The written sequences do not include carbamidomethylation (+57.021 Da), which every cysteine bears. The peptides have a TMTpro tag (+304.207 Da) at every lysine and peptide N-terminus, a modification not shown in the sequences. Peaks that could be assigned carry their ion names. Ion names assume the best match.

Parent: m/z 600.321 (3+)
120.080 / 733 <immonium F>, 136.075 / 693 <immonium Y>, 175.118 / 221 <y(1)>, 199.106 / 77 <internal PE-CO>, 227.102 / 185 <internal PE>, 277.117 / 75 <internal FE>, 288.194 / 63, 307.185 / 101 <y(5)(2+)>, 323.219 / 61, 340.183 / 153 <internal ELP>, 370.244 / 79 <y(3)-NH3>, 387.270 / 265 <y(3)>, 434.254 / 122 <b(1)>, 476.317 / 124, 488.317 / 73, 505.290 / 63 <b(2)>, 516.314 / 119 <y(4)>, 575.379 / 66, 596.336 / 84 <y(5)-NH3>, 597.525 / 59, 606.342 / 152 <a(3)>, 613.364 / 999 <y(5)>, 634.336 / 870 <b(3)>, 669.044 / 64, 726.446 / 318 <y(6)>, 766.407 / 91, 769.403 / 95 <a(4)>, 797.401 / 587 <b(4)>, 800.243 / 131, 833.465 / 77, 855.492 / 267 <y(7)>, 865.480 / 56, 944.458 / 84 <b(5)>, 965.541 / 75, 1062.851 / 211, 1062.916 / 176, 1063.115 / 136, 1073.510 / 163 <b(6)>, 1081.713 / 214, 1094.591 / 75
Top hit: EAEYFELPELVR - high, 99%
Formula: C77[13C]7H128N16[15N]2O25
Cleavages seen: 10 of 11
Protein match: BTB/POZ domain-containing protein KCTD12 (KCTD12, Q96CX2)
Location: 116-127
Precursor neutral mass: 1797.941 Da
Stretches of unproven order: L10-V11

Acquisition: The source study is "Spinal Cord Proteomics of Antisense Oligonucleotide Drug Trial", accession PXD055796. The material is from Homo sapiens. Experimental condition: run type: fraction series; material: spinal cord tissue; extract: high-pH reversed-phase peptide fraction; fraction: 62. Proteins were proteolysed with trypsin. Spectra were acquired by HCD fragmentation; the instrument was Orbitrap Astral.